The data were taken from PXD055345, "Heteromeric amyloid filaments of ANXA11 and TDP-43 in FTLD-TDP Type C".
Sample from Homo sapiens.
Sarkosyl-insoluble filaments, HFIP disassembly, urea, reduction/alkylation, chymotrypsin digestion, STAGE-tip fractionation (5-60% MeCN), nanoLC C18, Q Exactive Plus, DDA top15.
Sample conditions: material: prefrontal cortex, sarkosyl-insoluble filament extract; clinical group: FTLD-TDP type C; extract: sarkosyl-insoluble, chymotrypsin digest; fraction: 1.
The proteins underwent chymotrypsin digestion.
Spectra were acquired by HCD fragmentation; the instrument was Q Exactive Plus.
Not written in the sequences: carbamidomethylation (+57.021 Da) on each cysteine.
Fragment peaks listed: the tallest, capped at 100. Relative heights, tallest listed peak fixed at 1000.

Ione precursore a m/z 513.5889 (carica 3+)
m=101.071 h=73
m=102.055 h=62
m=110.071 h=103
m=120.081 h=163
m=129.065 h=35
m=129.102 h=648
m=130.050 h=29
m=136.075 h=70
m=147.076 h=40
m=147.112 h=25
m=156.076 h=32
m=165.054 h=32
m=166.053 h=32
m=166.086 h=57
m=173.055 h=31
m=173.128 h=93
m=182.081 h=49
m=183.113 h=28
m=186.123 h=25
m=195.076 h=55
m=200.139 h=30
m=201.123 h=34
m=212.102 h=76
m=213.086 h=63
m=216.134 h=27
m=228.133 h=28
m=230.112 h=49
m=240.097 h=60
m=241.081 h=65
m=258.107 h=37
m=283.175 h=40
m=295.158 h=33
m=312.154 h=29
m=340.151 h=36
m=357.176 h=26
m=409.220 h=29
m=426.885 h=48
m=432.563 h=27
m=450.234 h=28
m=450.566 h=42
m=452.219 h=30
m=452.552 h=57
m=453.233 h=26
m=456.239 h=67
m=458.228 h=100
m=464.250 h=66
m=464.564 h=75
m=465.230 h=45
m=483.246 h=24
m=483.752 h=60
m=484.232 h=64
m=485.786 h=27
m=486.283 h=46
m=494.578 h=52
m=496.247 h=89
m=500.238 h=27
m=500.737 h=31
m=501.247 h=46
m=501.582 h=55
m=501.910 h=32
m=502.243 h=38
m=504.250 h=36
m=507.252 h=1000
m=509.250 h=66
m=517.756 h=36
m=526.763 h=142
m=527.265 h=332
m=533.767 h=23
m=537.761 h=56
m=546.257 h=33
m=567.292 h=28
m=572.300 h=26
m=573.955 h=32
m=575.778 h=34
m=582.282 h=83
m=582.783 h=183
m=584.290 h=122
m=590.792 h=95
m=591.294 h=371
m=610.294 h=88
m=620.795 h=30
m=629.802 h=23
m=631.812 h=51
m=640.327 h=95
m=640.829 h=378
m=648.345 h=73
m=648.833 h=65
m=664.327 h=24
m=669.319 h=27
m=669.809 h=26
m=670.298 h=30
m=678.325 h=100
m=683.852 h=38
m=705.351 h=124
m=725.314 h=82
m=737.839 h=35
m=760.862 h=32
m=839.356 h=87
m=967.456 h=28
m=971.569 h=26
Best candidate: GN[Deamidated]AKTVKNDNSSRF (near certain)
Chemical formula: C63H103N21O24
Theoretical neutral mass: 1537.7485 Da
Intensity explained: 17%
Bonds covered: 12 of 13
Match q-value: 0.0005
Precursor neutral mass: 1537.745 Da
Assignments:
120.081  F immonium
166.086  y1
173.055  b2
409.220  y3
432.563  y11^3
456.239  b9-18^2
465.230  b9^2
484.232  y8^2
494.578  y13^3
496.247  y4
533.767  y9^2
572.300  b6
575.778  y10-17^2
584.290  y10^2
610.294  y5
648.345  y11^2
678.325  b13-18^2
683.852  y12^2
725.314  y6
839.356  y7
967.456  y8